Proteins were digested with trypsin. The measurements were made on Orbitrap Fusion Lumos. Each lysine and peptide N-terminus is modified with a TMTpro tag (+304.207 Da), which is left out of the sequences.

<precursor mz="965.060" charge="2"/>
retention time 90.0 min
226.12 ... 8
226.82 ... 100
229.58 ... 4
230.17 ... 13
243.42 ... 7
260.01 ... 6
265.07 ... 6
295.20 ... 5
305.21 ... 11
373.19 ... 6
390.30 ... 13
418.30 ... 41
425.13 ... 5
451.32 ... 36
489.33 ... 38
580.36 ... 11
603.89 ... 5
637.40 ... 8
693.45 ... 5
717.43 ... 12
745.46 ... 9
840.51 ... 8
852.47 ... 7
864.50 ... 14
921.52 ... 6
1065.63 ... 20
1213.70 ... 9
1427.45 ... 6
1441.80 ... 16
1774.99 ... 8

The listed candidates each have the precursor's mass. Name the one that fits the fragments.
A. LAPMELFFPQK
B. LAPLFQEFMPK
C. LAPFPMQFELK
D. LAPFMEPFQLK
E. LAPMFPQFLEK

E, i.e. LAPMFPQFLEK.

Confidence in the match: firm
Marked peaks:
| m/z | ion |
|---|---|
| 226.12 | int(PQ) |
| 305.21 | cleaved tag |
| 373.19 | int(FPQ) |
| 390.30 | a1 |
| 418.30 | b1 |
| 451.32 | y1 |
| 489.33 | b2 |
| 580.36 | y2 |
| 693.45 | y3 |
| 717.43 | b4 |
| 840.51 | y4 |
| 864.50 | b5 |
| 1065.63 | y6 |